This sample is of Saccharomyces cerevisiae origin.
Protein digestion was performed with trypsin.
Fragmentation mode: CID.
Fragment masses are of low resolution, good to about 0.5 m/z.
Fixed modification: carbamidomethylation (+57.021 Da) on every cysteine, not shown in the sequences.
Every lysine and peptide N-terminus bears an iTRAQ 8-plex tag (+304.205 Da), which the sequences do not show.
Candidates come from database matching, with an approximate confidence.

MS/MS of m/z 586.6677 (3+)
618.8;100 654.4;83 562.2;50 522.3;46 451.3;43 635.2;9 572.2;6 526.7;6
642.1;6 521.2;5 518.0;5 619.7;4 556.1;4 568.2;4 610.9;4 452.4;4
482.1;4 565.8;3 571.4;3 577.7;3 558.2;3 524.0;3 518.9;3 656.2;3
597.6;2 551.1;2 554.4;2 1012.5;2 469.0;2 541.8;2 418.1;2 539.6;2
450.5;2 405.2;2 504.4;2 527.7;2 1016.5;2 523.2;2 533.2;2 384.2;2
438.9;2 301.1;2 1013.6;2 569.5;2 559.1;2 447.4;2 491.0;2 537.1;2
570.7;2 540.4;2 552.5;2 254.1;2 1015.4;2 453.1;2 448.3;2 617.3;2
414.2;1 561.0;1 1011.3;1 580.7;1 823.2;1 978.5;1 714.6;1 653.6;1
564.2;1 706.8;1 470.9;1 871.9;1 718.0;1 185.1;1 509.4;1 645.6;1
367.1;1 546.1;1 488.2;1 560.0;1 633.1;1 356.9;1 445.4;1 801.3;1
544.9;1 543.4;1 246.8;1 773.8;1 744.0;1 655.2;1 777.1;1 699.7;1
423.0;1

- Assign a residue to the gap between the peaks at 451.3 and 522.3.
  The spacing of 71.0 matches alanine (A), whose residue mass is 71.0.

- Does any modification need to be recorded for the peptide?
  No modification to report.

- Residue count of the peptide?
  12 residues.

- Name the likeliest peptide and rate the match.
  SSTENASAAIAK
How sure: 99%

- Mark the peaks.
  {"y1": 451.3, "y2": 522.3, "y3": 635.2, "b8^2": 526.7, "b9^2": 562.2, "b10^2": 618.8, "b11^2": 654.4, "y1 iso1": 452.4, "y2 iso1": 523.2}

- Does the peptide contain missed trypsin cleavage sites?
  No, none.